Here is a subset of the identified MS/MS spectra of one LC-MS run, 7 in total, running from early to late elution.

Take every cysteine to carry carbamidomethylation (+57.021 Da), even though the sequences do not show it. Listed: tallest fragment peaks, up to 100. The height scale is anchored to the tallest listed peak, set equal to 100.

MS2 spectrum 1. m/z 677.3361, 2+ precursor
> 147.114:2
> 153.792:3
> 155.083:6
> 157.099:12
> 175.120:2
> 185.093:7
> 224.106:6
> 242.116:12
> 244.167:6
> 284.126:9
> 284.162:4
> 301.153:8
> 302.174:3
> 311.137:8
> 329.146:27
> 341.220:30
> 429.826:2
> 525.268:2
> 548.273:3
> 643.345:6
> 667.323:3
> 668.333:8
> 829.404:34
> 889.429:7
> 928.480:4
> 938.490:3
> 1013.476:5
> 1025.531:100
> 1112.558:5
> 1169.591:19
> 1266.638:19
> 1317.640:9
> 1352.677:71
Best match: SPGSPVGEGTGSPPK
Conf.: 99%
Monoisotopic mass: 1352.6572 Da
Protein's organism: Homo sapiens
What each peak is: 147.114: y1, 155.083: PG internal, 157.099: a2, 185.093: b2, 224.106: b3-H2O, 242.116: b3, 244.167: y2, 284.162: SPV internal, 301.153: a4, 311.137: b4-H2O, 329.146: b4, 341.220: y3, 525.268: b6, 548.273: y12-NH3 2+, 643.345: y7, 668.333: p-H2O 2+, 829.404: y9, 928.480: y10, 1025.531: y11, 1112.558: y12, 1169.591: y13, 1266.638: y14

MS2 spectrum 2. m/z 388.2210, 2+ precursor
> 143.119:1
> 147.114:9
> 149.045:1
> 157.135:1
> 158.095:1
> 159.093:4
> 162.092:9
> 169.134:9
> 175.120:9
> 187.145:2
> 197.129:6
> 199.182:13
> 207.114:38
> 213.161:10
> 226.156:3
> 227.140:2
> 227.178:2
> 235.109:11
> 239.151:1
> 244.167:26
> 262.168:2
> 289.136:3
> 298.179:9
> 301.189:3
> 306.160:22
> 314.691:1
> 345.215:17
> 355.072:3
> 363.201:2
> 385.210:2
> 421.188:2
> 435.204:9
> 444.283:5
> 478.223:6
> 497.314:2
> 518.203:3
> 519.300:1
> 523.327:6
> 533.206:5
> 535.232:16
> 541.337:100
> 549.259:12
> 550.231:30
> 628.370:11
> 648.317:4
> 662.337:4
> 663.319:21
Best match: FSPVTPK
Conf.: 99%
Monoisotopic mass: 774.4276 Da
Protein's organism: Homo sapiens
What each peak is: 147.114: y1, 169.134: PV-CO internal, 197.129: PV internal, 207.114: a2, 226.156: y2-H2O, 227.140: y2-NH3, 235.109: b2, 244.167: y2, 262.168: y5-H2O 2+, 298.179: PVT internal, 314.691: y6 2+, 345.215: y3, 385.210: SPVT internal, 444.283: y4, 523.327: y5-H2O, 541.337: y5, 628.370: y6

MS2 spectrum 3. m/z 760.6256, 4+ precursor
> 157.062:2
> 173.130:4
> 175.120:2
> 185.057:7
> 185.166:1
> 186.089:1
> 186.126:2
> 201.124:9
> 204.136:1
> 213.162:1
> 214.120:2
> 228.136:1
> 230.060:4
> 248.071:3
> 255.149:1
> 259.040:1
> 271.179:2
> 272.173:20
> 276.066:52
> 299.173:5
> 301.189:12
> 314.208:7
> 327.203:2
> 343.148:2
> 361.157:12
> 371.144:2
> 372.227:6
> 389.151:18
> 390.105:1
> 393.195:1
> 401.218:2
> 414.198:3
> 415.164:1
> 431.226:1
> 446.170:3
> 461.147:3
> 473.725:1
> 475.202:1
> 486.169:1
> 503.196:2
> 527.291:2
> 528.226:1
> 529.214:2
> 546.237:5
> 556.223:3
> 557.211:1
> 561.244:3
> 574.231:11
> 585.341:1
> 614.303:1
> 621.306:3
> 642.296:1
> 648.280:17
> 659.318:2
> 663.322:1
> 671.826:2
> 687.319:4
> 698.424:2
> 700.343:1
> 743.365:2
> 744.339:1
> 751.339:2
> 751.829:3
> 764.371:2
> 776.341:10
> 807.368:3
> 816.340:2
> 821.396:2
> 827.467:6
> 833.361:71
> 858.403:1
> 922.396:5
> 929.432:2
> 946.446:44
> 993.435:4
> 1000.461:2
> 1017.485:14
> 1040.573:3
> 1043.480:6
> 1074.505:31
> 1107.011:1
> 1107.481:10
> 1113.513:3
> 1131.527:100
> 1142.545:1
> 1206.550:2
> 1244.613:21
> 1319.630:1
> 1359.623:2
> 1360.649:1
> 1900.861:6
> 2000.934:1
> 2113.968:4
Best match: KNHKEEM(+15.99)SQLTGQNSGDVNVEINVAPGK
Conf.: 90%
Monoisotopic mass: 3038.4727 Da
Protein's organism: Homo sapiens
What each peak is: 186.126: y2-H2O, 204.136: y2, 301.189: y3, 372.227: y4, 585.341: y6, 621.306: b10 2+, 663.322: b11-NH3 2+, 671.826: b11 2+, 698.424: y7, 700.343: b12 2+, 764.371: b13 2+, 821.396: b14 2+, 827.467: y8, 1000.461: b8, 1040.573: y10, 1900.861: b17, 2113.968: b19
Likely co-fragmented peptide: CDIGGALGQSCEPR (2+, m/z 760.33): 175.120: y1, 272.173: y2, 276.066: b2, 389.151: b3, 401.218: y3, 446.170: b4, 503.196: b5, 574.231: b6, 648.280: y5, 687.319: b7, 744.339: b8, 776.341: y6, 833.361: y7, 946.446: y8, 1017.485: y9, 1074.505: y10, 1131.527: y11, 1244.613: y12

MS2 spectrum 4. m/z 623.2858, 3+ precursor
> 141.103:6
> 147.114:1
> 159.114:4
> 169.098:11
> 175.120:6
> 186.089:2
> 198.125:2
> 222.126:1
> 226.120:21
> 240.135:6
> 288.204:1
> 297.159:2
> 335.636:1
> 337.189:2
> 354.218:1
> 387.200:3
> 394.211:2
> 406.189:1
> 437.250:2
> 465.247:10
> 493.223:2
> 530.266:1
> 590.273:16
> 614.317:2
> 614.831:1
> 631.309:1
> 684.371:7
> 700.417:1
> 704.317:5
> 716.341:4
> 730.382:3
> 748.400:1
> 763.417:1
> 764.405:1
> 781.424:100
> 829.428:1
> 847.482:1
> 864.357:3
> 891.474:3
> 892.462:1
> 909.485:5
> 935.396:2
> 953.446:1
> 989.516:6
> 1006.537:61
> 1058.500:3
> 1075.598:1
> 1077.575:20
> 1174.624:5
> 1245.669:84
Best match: SPYTVTVGQACNPSACR
Conf.: 90%
Monoisotopic mass: 1866.8353 Da
Protein's organism: Homo sapiens
What each peak is: 175.120: y1, 406.189: y3, 493.223: y4, 530.266: b5-H2O, 590.273: y5, 631.309: b6-H2O, 704.317: y6, 730.382: b7-H2O, 748.400: b7, 864.357: y7, 935.396: y8
Likely co-fragmented peptide: APAPQPPSLPDR (2+, m/z 623.33): 169.098: b2, 240.135: b3, 337.189: b4, 387.200: y3, 465.247: b5, 684.371: y6, 781.424: y7, 909.485: y8, 1006.537: y9, 1077.575: y10, 1174.624: y11

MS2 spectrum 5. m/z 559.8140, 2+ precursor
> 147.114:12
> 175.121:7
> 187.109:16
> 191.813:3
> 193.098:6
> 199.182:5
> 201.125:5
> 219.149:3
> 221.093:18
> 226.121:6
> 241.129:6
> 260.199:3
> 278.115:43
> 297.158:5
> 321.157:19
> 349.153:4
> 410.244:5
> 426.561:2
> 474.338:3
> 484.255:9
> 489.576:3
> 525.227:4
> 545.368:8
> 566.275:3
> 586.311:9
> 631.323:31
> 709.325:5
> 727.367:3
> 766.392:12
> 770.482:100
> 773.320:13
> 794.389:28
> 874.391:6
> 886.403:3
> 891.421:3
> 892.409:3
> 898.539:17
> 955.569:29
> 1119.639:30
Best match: YGGAPQALTLK
Conf.: 99%
Monoisotopic mass: 1117.6132 Da
Protein's organism: Homo sapiens
What each peak is: 147.114: y1, 193.098: a2, 221.093: b2, 226.121: PQ internal, 260.199: y2, 278.115: b3, 297.158: APQ internal, 321.157: a4, 349.153: b4, 410.244: PQAL internal, 474.338: y4, 545.368: y5, 770.482: y7, 898.539: y9, 955.569: y10

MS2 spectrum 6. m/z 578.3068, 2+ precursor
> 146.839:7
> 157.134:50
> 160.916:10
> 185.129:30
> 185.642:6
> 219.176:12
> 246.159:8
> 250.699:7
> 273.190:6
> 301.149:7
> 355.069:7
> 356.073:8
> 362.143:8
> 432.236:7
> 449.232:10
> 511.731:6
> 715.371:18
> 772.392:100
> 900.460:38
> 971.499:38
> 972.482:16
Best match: ALAQGPWWAR
Conf.: 99%
Monoisotopic mass: 1154.5985 Da
Protein's organism: Homo sapiens
What each peak is: 157.134: a2, 185.129: b2, 246.159: y2, 432.236: y3, 715.371: y5, 772.392: y6, 900.460: y7, 971.499: y8

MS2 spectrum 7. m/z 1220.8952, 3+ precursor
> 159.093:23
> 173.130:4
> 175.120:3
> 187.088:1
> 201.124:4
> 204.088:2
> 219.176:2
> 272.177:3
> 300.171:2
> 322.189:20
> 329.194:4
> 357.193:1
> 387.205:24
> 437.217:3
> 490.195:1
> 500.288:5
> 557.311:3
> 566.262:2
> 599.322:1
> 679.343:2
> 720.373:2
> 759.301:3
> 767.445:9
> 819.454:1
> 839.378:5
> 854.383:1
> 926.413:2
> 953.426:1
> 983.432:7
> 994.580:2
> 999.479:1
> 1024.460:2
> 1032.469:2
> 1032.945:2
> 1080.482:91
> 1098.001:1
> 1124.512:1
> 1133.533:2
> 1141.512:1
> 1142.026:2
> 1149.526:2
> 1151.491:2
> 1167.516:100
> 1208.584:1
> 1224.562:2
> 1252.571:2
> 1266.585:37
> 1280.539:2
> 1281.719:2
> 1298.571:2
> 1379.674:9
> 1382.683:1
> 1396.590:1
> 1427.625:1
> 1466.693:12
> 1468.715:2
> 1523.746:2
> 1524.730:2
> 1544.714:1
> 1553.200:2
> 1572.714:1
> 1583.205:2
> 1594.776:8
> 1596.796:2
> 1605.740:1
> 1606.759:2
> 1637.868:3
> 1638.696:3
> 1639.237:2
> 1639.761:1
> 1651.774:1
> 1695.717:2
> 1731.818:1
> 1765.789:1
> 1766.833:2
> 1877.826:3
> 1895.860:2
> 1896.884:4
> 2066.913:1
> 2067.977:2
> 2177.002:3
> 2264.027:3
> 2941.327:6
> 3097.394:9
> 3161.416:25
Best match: SLWIGYSFLM(+15.99)HTAAGDEGGGQSLVSPGSCLEDFR
Conf.: 99%
Monoisotopic mass: 3659.6661 Da
Protein's organism: Homo sapiens
What each peak is: 159.093: imm(W), 173.130: a2, 175.120: y1, 201.124: b2, 272.177: LW-CO internal, 300.171: LW internal, 322.189: y2, 357.193: WIG internal, 387.205: b3, 437.217: y3, 490.195: SCLE internal, 500.288: b4, 557.311: b5, 566.262: y4, 679.343: y5, 720.373: b6, 839.378: y6, 926.413: y7, 983.432: y8, 1080.482: y9, 1098.001: b21 2+, 1141.512: b22 2+, 1167.516: y10, 1266.585: y11, 1379.674: y12, 1466.693: y13, 1523.746: b13, 1572.714: y30-NH3 2+, 1594.776: b14, 1766.833: b16, 1895.860: b17, 2066.913: b20, 2177.002: b21-H2O, 2264.027: b22-H2O, 2941.327: y28, 3097.394: y30-CH4SO, 3161.416: y30

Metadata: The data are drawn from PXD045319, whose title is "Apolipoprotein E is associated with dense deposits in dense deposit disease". The sample was taken from Homo sapiens. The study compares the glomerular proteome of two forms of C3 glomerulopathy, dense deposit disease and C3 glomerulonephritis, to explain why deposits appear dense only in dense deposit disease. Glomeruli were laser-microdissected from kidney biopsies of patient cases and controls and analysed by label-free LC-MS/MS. FFPE kidney sections; glomeruli laser-microdissected, heat-extracted in Tris/zwittergent, reduced (TCEP), alkylated, trypsin/LysC digested; nanoLC C18 80-min gradient, DDA on Orbitrap Exploris 480 or Q Exactive HF. Sample details: material: laser-microdissected glomeruli (FFPE kidney biopsy); clinical group: C3 glomerulonephritis. Proteins were subjected to digestion with trypsin.